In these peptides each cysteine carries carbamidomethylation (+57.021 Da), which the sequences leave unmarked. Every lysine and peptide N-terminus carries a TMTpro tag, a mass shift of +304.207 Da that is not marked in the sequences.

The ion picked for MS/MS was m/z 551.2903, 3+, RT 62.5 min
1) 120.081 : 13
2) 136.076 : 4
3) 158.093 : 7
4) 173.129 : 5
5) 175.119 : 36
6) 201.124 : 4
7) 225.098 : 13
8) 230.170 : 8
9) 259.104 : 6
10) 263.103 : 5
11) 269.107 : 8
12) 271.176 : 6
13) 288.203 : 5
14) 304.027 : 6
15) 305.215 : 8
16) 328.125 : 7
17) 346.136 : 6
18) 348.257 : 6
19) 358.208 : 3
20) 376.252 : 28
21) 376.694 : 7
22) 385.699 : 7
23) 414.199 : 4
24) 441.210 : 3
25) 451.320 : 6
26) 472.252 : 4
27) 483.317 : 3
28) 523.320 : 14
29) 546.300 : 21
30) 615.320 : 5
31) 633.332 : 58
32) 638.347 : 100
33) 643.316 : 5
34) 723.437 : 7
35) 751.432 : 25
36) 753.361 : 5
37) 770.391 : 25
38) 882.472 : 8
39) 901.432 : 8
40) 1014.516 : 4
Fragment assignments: {"175.119": "y1 +R", "288.203": "y2 +I", "546.300": "y5 +GNS", "633.332": "y6 +S", "770.391": "y7 +H", "385.699": "y7++", "901.432": "y8 +M", "1014.516": "y9 +L", "376.252": "b1 +A", "523.320": "b2 +F", "638.347": "b3 +D", "751.432": "b4 +L", "882.472": "b5 +M", "158.093": "y1-NH3", "271.176": "y2-NH3", "358.208": "y3-NH3", "472.252": "y4-NH3", "615.320": "y6-H2O", "753.361": "y7-NH3", "376.694": "y7-H2O++", "348.257": "a1", "723.437": "a4", "173.129": "SI-CO internal", "201.124": "SI internal", "225.098": "HS internal", "259.104": "SGN internal", "263.103": "FD internal", "269.107": "MH internal", "346.136": "SGNS internal", "120.081": "immonium F", "305.215": "intact tag"}
Hits:
1. AFDLMHSGNSIR - 99%
Modified residues: only the fixed ones
Elemental formula: C65[13C]7H115N19[15N]2O21S
Precursor mass error: +1.1 ppm
Bond coverage: 9 of 11
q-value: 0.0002
Protein: Alcohol dehydrogenase class-3 (Adh5, P12711)
Position in protein: 358-369
Neutral mass: 1650.849 Da

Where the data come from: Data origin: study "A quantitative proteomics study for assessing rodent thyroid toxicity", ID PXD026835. The sample was prepared from Rattus norvegicus. Experimental condition: strain: Wistar (RjHan:WI), male; material: liver; fraction: 1. The proteins had been digested by trypsin. Recorded with HCD fragmentation (instrument: Q Exactive HF).